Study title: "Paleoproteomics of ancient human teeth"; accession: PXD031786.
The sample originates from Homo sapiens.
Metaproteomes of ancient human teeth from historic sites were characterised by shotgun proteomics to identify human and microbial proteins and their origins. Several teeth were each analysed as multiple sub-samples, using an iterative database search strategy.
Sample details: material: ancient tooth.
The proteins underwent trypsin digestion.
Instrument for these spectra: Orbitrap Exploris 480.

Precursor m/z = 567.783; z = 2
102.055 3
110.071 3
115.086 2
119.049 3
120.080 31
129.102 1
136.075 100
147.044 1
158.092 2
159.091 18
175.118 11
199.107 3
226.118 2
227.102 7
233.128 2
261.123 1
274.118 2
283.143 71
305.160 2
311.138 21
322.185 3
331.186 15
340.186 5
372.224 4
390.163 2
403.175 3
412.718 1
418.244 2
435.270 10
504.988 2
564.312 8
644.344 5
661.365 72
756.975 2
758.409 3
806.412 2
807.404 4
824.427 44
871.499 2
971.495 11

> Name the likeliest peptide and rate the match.
1) YFYPELFR | 0.99

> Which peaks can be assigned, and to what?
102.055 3 immonium E
110.071 3 ?
115.086 2 ?
119.049 3 ?
120.080 31 immonium F
129.102 1 ?
136.075 100 immonium Y
147.044 1 ?
158.092 2 y1-NH3
159.091 18 ?
175.118 11 y1
199.107 3 int. PE-CO
226.118 2 ?
227.102 7 int. PE
233.128 2 int. YP-CO
261.123 1 int. YP
274.118 2 ?
283.143 71 a2
305.160 2 y2-NH3
311.138 21 b2
322.185 3 y2
331.186 15 y5²⁺
340.186 5 int. PEL
372.224 4 ?
390.163 2 int. YPE
403.175 3 ?
412.718 1 y6²⁺
418.244 2 y3-NH3
435.270 10 y3
504.988 2 ?
564.312 8 y4
644.344 5 y5-NH3
661.365 72 y5
756.975 2 ?
758.409 3 ?
806.412 2 y6-H2O
807.404 4 y6-NH3
824.427 44 y6
871.499 2 ?
971.495 11 y7

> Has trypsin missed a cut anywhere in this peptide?
None.

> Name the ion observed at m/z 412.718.
m/z 412.718 represents y6²⁺, namely the last 6 residues (YPELFR), charge 2+.

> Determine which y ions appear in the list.
y1, y2, y3, y4, y5, y6 and y7.

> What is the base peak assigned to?
Peak m/z 136.075 -> immonium Y: the immonium ion of tyrosine.